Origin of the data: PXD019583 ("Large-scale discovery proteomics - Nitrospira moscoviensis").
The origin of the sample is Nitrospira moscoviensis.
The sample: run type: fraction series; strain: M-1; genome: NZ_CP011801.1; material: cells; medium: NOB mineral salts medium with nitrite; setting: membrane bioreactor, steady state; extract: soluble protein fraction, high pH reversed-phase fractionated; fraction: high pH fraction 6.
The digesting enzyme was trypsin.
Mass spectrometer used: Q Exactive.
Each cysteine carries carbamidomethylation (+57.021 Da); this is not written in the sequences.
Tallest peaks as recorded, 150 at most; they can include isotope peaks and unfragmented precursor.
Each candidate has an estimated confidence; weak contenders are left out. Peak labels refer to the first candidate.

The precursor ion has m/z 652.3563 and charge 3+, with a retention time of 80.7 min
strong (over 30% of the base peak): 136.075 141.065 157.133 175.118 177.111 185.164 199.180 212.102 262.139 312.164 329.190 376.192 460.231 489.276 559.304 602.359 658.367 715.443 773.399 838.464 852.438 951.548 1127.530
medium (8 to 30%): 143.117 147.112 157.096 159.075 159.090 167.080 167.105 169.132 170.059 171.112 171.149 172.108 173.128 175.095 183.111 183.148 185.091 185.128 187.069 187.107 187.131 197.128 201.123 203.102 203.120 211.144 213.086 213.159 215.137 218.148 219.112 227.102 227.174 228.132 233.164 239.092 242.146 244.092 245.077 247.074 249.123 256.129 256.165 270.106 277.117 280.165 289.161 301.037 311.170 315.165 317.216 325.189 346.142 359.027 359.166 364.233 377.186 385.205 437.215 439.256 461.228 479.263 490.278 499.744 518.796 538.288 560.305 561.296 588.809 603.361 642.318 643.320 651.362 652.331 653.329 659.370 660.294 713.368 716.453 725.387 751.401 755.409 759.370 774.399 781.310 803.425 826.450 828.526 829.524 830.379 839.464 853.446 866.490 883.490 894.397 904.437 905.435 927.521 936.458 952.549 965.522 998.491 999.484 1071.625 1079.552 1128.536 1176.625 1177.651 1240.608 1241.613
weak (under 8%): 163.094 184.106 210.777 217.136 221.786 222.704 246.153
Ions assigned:
175.118	y_1
289.161	y_2
376.192	y_3
489.276	y_4
602.359	y_5
715.443	y_6
828.526	y_7
227.174	b_2
364.233	b_3
479.263	b_4
642.318	b_5
755.409	b_6
826.450	b_7
998.491	b_9
499.744	b_9^2
1127.530	b_10
1240.608	b_11
359.166	y_3-17
199.180	a_2
244.092	int. AGD
315.165	int. LSN
136.075	imm(Y)
490.278	y_4 M+1
603.361	y_5 M+1
643.320	b_5 M+1
716.453	y_6 M+1
829.524	y_7 M+1
1128.536	b_10 M+1
1241.613	b_11 M+1
Top hit: ILHDYLAGDEIIILSNR (confidence 0.99)
Formula: C88H143N23O27; Precursor mass error: -2.7 ppm; Intensity explained: 31%; Bonds covered: 14 of 16; Protein: Alpha,alpha-trehalose-phosphate synthase (UDP-forming) (NITMOv2_2494, A0A0K2GE99); Residues: 249-265; Protein's organism: Nitrospira moscoviensis; Precursor neutral mass: 1954.047 Da
Probable co-eluting peptide: IAAEKPDLIVMDVVMPGR [z=3] - b_2 185.128, b_3 256.165, y_3 329.190, b_4 385.205, y_4 460.231, y_6 658.367, y_7 773.399, b_8 838.464, y_8 904.437, b_9 951.548